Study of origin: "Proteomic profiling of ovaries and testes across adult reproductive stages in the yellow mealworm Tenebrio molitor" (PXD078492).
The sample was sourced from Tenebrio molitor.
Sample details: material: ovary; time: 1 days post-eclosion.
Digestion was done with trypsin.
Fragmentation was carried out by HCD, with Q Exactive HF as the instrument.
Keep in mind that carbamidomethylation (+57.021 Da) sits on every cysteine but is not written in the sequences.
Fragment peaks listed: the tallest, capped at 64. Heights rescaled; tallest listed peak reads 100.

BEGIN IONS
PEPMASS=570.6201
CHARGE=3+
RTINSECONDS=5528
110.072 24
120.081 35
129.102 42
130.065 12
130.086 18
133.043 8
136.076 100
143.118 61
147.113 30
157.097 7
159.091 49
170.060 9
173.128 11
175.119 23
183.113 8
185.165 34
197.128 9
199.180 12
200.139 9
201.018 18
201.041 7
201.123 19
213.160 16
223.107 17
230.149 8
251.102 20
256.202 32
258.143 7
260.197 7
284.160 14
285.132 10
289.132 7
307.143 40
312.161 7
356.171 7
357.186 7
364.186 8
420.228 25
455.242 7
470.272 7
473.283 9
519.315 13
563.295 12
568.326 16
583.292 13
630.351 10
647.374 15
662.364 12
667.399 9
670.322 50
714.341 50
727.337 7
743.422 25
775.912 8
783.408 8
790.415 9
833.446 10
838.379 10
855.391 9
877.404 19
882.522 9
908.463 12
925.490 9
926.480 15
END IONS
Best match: RAEIEDYWQSLTAK
Certainty: 0.99
Modified residues: none
Molecular formula: C76H116N20O25
Calculated monoisotopic mass: 1708.8420 Da
Precursor error: -2.1 ppm
Intensity explained: 35%
Backbone bonds with an ion: 7 of 13
Protein: Spectrin alpha chain (GEV33_009626, A0A8J6HEM6)
Position in protein: 340-353
Taxon: Tenebrio molitor
Neutral mass: 1708.838 Da
Labelled peaks: y1-18 = 129.102, y1-17 = 130.086, imm Y = 136.076, y1 = 147.113, imm W = 159.091, y2-18 = 200.139, y2-17 = 201.123, b3 = 357.186, b4 = 470.272, y5 = 519.315, y6-17 = 630.351, y6 = 647.374, b6 = 714.341, y7 = 833.446, b7 = 877.404